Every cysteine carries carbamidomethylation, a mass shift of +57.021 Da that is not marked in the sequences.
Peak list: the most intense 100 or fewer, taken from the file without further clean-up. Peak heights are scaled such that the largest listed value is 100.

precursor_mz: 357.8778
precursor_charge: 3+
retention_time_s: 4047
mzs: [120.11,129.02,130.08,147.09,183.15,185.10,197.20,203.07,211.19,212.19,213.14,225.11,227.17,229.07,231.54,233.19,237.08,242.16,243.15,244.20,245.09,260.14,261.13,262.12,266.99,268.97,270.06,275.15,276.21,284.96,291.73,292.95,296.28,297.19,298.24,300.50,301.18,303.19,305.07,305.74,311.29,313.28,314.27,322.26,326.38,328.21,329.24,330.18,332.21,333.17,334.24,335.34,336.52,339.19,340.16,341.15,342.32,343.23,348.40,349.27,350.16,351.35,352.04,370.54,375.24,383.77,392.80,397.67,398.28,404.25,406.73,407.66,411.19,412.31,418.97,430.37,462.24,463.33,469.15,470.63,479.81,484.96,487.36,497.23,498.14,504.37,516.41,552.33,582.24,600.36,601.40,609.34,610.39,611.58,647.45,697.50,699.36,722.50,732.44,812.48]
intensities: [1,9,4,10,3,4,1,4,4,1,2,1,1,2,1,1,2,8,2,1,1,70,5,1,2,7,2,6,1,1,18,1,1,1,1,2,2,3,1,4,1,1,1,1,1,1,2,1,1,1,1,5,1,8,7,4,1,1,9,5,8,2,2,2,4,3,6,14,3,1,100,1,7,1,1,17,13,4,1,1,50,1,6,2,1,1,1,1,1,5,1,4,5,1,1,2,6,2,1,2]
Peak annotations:
147.09 → y1
260.14 → y2
375.24 → y3
462.24 → y4
609.34 → y5
430.37 → y7++
479.81 → y8++
350.16 → b3
610.39 → b5
406.73 → b7++
129.02 → y1-H2O
242.16 → y2-H2O
397.67 → b7-H2O++
185.10 → a2
351.35 → b3 M+1
611.58 → b5 M+1
Top hit: LVHLFSDIK 99%
Bonds covered: 8 of 8
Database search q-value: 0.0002
Species: Bacillus subtilis
Precursor neutral mass: 1070.612 Da
Order not fixed by the main ion series: none

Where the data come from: Organism(s): Bacillus subtilis subsp. subtilis str. 168. Protease for the digest: trypsin. Peptide fragmentation: CID. MS2 resolution: low (0.5 m/z tolerance).